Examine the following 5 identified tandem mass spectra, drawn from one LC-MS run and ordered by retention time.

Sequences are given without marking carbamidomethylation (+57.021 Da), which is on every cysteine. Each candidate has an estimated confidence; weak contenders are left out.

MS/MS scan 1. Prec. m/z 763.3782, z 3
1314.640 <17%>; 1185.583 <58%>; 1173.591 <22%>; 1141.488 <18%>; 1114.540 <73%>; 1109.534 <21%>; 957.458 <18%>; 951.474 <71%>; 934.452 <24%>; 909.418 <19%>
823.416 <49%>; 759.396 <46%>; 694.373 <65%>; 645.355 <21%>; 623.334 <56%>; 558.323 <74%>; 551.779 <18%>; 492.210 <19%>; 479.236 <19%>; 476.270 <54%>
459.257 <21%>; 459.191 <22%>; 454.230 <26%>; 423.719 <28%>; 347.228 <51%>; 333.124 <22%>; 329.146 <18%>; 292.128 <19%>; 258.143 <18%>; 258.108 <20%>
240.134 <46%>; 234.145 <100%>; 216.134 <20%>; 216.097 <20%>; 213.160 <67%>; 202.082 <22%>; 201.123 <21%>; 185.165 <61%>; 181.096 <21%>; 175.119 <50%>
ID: KQTTVSNSQQAYQEAFEISK isolated at M+1, fairly confident, 90%
Modifications: none | Intensity explained: 75% | Measured neutral mass: 2287.113 Da (M+1 peak)
Peak assignments: 234.145 (y2), 347.228 (y3), 476.270 (y4), 623.334 (y5), 694.373 (y6), 823.416 (y7), 951.474 (y8), 1114.540 (y9), 1185.583 (y10), 459.257 (b4), 558.323 (b5), 645.355 (b6), 759.396 (b7), 423.719 (b8^2), 551.779 (b10^2), 1173.591 (b11), 216.134 (y2-H2O), 934.452 (y8-NH3), 240.134 (b2-NH3), 957.458 (b9-NH3), 479.236 (b9-NH3^2), 201.123 (TV internal), 202.082 (SN internal), 216.097 (SQ internal), 258.108 (QE internal), 292.128 (YQ internal), 329.146 (QEA internal), 492.210 (AYQE internal)

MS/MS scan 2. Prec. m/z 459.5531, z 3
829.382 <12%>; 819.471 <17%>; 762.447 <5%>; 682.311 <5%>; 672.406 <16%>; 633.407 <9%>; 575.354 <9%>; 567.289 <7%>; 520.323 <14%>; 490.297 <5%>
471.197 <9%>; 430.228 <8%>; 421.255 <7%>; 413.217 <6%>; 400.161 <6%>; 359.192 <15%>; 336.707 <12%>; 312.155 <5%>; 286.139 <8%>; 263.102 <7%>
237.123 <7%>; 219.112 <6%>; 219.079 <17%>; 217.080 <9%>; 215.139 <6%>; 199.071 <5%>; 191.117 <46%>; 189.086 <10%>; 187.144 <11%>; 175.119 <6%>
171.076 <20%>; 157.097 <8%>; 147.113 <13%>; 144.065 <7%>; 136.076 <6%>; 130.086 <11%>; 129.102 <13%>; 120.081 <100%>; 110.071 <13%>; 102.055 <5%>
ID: AFDTLFDHAPDK, confident, 99%
Modifications: none | Intensity explained: 62% | Measured neutral mass: 1375.637 Da
Peak assignments: 147.113 (y1), 359.192 (y3), 430.228 (y4), 567.289 (y5), 682.311 (y6), 829.382 (y7), 219.112 (b2), 129.102 (y1-H2O), 130.086 (y1-NH3), 191.117 (a2), 187.144 (TL-CO internal), 189.086 (DT-CO internal), 199.071 (DT-H2O internal), 215.139 (TL internal), 217.080 (DT internal), 263.102 (FD internal), 400.161 (FDH internal), 471.197 (FDHA internal), 110.071 (immonium H), 120.081 (immonium F)

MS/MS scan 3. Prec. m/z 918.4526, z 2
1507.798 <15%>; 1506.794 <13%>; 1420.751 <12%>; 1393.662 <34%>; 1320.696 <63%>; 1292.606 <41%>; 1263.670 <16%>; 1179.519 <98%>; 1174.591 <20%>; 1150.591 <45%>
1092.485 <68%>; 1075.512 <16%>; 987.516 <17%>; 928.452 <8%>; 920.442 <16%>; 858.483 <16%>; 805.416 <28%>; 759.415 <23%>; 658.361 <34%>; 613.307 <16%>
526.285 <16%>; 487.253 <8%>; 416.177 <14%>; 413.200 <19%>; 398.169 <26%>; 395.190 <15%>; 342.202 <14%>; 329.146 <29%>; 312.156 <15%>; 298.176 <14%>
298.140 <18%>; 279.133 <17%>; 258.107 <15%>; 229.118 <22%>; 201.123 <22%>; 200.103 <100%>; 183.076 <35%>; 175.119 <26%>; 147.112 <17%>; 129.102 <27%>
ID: IDLTTLSGDDTSSNIQR, confident, 99%
Modifications: none | Intensity explained: 36% | Measured neutral mass: 1834.891 Da
Peak assignments: 175.119 (y1), 805.416 (y7), 920.442 (y8), 1092.485 (y10), 1179.519 (y11), 1292.606 (y12), 1393.662 (y13), 229.118 (b2), 342.202 (b3), 526.285 (b5-H2O), 201.123 (a2)

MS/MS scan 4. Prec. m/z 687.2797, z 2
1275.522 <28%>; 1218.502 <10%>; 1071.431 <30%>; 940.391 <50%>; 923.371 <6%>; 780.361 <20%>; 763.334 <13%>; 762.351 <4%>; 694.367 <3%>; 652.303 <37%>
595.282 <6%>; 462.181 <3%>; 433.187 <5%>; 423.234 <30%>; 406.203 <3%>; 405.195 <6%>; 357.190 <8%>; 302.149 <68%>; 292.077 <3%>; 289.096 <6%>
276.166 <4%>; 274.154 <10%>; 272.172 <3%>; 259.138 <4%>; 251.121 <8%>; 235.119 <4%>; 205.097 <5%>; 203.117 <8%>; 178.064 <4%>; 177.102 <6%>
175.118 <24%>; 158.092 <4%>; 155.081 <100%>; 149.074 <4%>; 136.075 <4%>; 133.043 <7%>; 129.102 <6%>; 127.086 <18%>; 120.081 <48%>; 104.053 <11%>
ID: PGFMCQGGDFTR isolated at M+1, fairly confident, 90%
Modifications: only the fixed ones | Intensity explained: 91% | Measured neutral mass: 1372.545 Da (M+1 peak)
Peak assignments: 175.118 (y1), 276.166 (y2), 423.234 (y3), 595.282 (y5), 652.303 (y6), 780.361 (y7), 940.391 (y8), 1071.431 (y9), 1218.502 (y10), 1275.522 (y11), 155.081 (b2), 302.149 (b3), 433.187 (b4), 158.092 (y1-NH3), 259.138 (y2-NH3), 406.203 (y3-NH3), 762.351 (y7-H2O), 763.334 (y7-NH3), 923.371 (y8-NH3), 127.086 (a2), 274.154 (a3), 405.195 (a4), 177.102 (GF-CO internal), 205.097 (GF internal), 289.096 (CQ internal), 292.077 (MC internal), 104.053 (immonium M), 120.081 (immonium F), 133.043 (immonium C(cam))

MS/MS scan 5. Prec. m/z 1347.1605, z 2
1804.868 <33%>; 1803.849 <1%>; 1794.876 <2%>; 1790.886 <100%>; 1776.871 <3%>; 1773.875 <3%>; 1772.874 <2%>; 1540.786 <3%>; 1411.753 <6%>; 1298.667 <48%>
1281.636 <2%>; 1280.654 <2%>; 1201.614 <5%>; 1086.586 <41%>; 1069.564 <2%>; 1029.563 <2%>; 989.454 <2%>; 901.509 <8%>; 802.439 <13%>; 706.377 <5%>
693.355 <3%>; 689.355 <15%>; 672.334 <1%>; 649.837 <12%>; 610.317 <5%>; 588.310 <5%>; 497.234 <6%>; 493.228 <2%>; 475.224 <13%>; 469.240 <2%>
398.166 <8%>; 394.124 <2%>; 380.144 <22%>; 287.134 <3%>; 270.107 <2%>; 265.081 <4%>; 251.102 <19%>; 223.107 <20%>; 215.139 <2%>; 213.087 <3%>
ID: [+42.0106]-AASSSSLEKSYELPDGQVITIGNER, fairly confident, 95%
Modifications: acetylation on the N-terminus | Intensity explained: 88% | Measured neutral mass: 2692.306 Da
Peak assignments: 475.224 (y4), 588.310 (y5), 689.355 (y6), 802.439 (y7), 901.509 (y8), 1029.563 (y9), 1086.586 (y10), 1201.614 (y11), 1298.667 (y12), 649.837 (y12^2), 1411.753 (y13), 706.377 (y13^2), 1540.786 (y14), 1790.886 (y16), 287.134 (y2-NH3), 672.334 (y6-NH3), 1069.564 (y10-NH3), 1280.654 (y12-H2O), 1281.636 (y12-NH3), 1772.874 (y16-H2O), 1773.875 (y16-NH3), 213.087 (PD internal), 215.139 (IT internal), 223.107 (SY-CO internal), 251.102 (SY internal), 270.107 (PDG internal), 380.144 (SYE internal), 398.166 (PDGQ internal), 493.228 (SYEL internal), 497.234 (PDGQV internal), 610.317 (PDGQVI internal)

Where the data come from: The sample is from Homo sapiens. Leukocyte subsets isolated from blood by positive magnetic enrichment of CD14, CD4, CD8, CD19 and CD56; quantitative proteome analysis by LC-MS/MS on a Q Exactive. The sample: clinical group: rheumatoid arthritis; material: CD19+ B cells; treatment: tocilizumab; time: 4 months; method: LC-MS/MS Q Exactive. Fragmentation | HCD.